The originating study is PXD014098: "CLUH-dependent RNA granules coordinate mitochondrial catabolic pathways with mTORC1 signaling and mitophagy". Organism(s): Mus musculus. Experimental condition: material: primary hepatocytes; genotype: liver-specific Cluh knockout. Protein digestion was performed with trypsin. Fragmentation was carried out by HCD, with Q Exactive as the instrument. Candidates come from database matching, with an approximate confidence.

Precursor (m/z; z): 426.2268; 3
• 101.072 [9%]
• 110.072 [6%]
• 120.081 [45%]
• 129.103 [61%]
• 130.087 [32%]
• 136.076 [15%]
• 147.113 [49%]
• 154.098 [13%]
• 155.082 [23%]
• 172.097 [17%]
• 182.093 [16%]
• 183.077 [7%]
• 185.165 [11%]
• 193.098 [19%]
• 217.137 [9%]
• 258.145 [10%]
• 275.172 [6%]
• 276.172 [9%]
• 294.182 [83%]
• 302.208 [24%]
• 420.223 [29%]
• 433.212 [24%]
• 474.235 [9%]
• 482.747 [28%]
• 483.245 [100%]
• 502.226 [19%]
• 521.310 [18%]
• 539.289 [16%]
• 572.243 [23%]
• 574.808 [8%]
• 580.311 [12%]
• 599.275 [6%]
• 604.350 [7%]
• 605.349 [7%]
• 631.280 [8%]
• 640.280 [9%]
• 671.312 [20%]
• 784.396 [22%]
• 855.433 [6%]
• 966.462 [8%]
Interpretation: QALVRQGDDFK, probability 0.99
Modifications: none; Elemental formula: C55H89N17O18; Theoretical neutral mass: 1275.6571 Da; Neutral mass: 1275.659 Da
Explained peaks:
| m/z | ion |
|---|---|
| 101.07 | a1 |
| 120.08 | imm. F |
| 129.10 | y1-18 |
| 130.09 | y1-17 |
| 147.11 | y1 |
| 182.09 | b2-18 |
| 183.08 | b2-17 |
| 276.17 | b5-17(2+) |
| 294.18 | y2 |
| 420.22 | parent-18(3+) |
| 433.21 | y7(2+) |
| 474.24 | y8-17(2+) |
| 482.75 | y8(2+) |
| 483.25 | b9-18(2+) |
| 539.29 | y9(2+) |
| 574.81 | y10(2+) |
| 966.46 | b9-17 |